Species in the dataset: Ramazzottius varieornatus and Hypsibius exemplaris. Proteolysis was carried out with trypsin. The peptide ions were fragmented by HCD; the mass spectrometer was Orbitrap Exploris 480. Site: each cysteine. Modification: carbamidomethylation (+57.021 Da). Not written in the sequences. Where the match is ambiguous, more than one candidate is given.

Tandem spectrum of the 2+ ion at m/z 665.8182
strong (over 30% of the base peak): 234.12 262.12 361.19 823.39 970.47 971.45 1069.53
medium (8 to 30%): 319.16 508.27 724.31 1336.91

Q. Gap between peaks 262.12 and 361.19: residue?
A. Taking the difference yields 99.07, in agreement with valine (V), residue mass 99.07.

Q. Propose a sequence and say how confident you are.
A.
1) NFVFVEFEDGK, 0.99

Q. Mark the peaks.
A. 234.12 = a2; 262.12 = b2; 319.16 = y3; 361.19 = b3; 724.31 = y6; 823.39 = y7; 970.47 = y8; 1069.53 = y9